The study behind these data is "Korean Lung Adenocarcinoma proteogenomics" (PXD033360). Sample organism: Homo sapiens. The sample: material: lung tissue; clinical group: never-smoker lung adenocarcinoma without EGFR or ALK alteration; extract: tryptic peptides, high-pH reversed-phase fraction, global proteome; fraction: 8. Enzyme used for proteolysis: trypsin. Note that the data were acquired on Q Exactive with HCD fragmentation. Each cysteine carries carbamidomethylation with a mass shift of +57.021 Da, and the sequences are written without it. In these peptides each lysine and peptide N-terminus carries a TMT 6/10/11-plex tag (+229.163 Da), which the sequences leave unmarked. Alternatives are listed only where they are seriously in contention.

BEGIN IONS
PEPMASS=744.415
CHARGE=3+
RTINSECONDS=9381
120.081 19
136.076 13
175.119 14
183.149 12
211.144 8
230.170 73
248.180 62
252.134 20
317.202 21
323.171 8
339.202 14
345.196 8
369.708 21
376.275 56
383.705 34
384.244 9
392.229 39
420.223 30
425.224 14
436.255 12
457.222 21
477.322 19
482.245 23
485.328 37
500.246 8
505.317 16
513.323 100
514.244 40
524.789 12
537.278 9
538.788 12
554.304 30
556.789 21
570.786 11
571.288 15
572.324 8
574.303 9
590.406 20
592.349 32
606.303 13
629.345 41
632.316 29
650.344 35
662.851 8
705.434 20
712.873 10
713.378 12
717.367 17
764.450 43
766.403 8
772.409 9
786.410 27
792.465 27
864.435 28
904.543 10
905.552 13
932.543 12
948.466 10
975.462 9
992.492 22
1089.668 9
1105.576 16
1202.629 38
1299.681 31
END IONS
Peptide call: SPVPPGPAPPLQFYPQGPR - 90%
Calculated mass: 2230.2102 Da | Share of listed intensity explained: 46% | Bond coverage: 11 of 18 | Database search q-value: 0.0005 | Protein match: Amine oxidase [copper-containing] 3 (AOC3, Q16853) | Residues: 304-322 | Species: Homo sapiens | Measured neutral mass: 2230.223 Da | Stretches of unproven order: P2-V3, P4-G6, P7-A8, P15-P18
What each peak is:
  120.081 imm. F
  136.076 imm. Y
  175.119 y1
  230.170 intact tag
  252.134 int PPG
  317.202 b1
  323.171 int PGPA
  339.202 int PLQ
  420.223 int PPGPA
  436.255 int PPLQ
  485.328 a3
  513.323 b3
  537.278 y5-NH3
  554.304 y5
  650.344 y11++
  717.367 y6
  764.450 b6
  864.435 y7
  904.543 a8
  932.543 b8
  975.462 y8-NH3
  992.492 y8
  1105.576 y9
  1202.629 y10
  1299.681 y11